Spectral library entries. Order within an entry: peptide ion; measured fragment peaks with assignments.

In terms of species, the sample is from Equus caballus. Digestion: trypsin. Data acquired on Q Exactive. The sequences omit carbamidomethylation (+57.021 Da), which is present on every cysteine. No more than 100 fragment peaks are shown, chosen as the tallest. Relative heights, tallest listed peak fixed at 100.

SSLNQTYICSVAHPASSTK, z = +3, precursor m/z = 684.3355
101.0716,11.0 [Q immonium] 102.0555,13.8 110.0717,44.4 [H immonium] 120.0812,10.1 129.0660,10.7 129.1024,33.4 [y1-18] 130.0865,21.1 [y1-17] 131.1181,5.9 132.0769,17.7 133.0431,16.8 [C(cam) immonium]
136.0758,50.3 [Y immonium] 143.1180,10.3 147.0765,22.7 [a2] 147.1129,26.2 [y1] 155.1180,6.3 157.0607,11.7 [b2-18] 166.0611,6.4 169.0972,8.6 [int(PA)] 173.1286,13.6 [int(SL-28)] 175.0714,27.4 [b2]
183.1127,10.8 [int(SL-18)] 200.1393,6.6 [int(LN-28)] 201.1236,8.6 [int(SL)] 209.0557,5.1 209.1031,5.4 [int(AH)] 212.1033,7.7 [int(QT-18)] 226.0823,21.5 228.1343,20.7 [int(LN)] 230.1140,7.5 [int(QT)] 235.1188,8.1 [int(HP)]
237.1233,36.6 [int(TY-28)] 237.1343,4.0 242.1499,6.1 243.1089,30.7 [int(NQ)] 244.1657,7.6 248.1605,9.6 [y2] 249.1595,20.6 [int(YI-28)] 252.1340,5.3 256.1288,6.5 [int(PAS)] 265.1181,24.6 [int(TY)]
270.1449,32.8 [b3-18] 274.1227,5.7 [int(IC)] 277.1541,6.8 [int(YI)] 281.1244,3.5 309.1193,7.7 310.1032,6.8 325.1506,6.1 326.1451,14.2 [int(NQT-18)] 327.1303,5.1 335.1923,5.6 [y3]
339.1657,7.6 344.1569,9.0 [int(NQT)] 347.1378,6.6 [int(CSV)] 359.0282,9.2 402.1975,6.5 [b4] 418.1749,7.1 [int(CSVA)] 422.2252,12.1 [y4] 426.1987,6.5 472.1826,8.5 489.2090,5.3
493.2620,12.9 [y5] 527.2404,6.6 555.2342,9.4 564.2603,5.4 [y11-17^2] 572.3024,8.6 [y6-18] 572.7745,18.7 [y11^2] 590.3145,100.0 [y6] 629.3160,9.1 [y12^2] 709.3655,11.2 [y7-18] 727.3737,26.6 [y7]
761.3705,6.4 [y14^2] 798.4126,22.3 [y8] 897.4757,8.2 [y9] 984.5113,26.1 [y10] 1144.5415,27.1 [y11] 1257.6268,13.4 [y12] 1420.6924,7.0 [y13]
Posterior probability: 99%